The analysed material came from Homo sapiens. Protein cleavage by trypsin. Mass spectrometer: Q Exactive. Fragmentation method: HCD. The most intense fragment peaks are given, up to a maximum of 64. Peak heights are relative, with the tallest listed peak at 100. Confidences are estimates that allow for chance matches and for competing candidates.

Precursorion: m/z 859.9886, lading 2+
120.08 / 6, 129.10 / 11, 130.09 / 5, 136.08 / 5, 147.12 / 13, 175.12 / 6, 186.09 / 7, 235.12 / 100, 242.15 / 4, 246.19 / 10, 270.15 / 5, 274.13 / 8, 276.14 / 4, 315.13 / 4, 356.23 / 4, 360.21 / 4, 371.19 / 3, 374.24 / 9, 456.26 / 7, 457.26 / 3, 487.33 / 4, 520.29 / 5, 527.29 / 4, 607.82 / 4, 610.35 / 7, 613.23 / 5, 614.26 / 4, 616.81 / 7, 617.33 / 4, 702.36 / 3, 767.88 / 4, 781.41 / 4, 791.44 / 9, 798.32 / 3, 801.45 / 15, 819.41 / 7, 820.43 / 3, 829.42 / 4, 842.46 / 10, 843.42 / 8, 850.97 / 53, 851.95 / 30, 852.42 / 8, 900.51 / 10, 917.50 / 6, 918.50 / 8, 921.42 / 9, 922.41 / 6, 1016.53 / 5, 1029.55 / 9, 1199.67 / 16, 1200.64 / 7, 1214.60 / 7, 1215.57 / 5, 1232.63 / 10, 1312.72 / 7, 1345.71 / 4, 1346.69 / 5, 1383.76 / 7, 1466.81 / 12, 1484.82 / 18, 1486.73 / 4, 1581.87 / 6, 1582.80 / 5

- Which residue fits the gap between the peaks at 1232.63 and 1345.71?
  The two peaks differ by 113.08; this matches leucine or isoleucine (L/I), residue mass 113.08.

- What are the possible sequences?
  * HPTALGLEVGQEIQVK | secure, 99%

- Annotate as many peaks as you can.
  235.12: b2; 850.97: prec-H2O^2+; 1484.82: y14; 1199.67: y11; 801.45: y7; 147.12: y1; 1466.81: y14-H2O; 129.10: y1-H2O; 900.51: y8; 1232.63: b12; 1029.55: y9; 374.24: y3; 791.44: y15^2+; 918.50: b9; 186.09: internal GQ; 616.81: b12^2+; 1214.60: b12-H2O; 1581.87: y15; 520.29: b5; 130.09: y1-NH3; 607.82: b12-H2O^2+; 1345.71: b13; 242.15: internal IQ; 487.33: y4; 371.19: internal QEI

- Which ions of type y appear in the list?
  y1, y3, y4, y7, y8, y9, y11, y14 and y15.

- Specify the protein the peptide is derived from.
  Polyribonucleotide nucleotidyltransferase 1, mitochondrial (PNPT1, Q8TCS8), residues 719 to 734.